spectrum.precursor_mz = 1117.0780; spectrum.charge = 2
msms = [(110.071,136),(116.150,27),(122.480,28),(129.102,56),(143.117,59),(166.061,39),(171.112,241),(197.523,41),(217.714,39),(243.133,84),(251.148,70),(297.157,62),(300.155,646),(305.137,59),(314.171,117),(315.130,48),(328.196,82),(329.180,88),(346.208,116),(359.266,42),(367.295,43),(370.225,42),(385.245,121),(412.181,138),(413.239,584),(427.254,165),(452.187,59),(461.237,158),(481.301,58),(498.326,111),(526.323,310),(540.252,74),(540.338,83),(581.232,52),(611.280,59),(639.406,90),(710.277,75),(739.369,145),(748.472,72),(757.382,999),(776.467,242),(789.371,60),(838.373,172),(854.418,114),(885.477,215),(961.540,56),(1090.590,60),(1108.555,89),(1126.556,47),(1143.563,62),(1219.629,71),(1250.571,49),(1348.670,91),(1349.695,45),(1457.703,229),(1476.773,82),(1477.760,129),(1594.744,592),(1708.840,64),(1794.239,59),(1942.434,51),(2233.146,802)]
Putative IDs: {"VAELILHGQEEEKPAQDQAK": "99%"}
Theoretical neutral mass: 2232.1386 Da
Cleavages seen: 13 of 19
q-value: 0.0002
Order taken from the database: V1-A2, G8-Q9, P14-Q16, Q18-K20
Peaks accounted for:
- 110.071: H immonium
- 129.102: y1-H2O
- 143.117: a2
- 171.112: b2
- 243.133: internal EL
- 251.148: internal LH
- 297.157: internal PAQ
- 300.155: b3
- 314.171: internal AEL
- 315.130: internal GQE
- 328.196: y3-H2O
- 329.180: y3-NH3
- 346.208: y3
- 385.245: a4
- 412.181: internal PAQD
- 413.239: b4
- 427.254: internal AELI
- 452.187: internal HGQE
- 461.237: y4
- 498.326: a5
- 526.323: b5
- 611.280: internal PAQDQA
- 639.406: b6
- 739.369: y7-H2O
- 748.472: a7
- 757.382: y7
- 776.467: b7
- 854.418: y15++
- 885.477: y8
- 961.540: b9
- 1090.590: b10
- 1108.555: p-NH3++
- 1143.563: y10
- 1219.629: b11
- 1348.670: b12
- 1476.773: b13
- 1594.744: y14
- 2233.146: p

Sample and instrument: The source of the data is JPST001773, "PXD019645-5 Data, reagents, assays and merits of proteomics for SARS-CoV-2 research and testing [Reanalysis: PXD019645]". Proteolytic enzyme: trypsin. Measured on Orbitrap Fusion Lumos.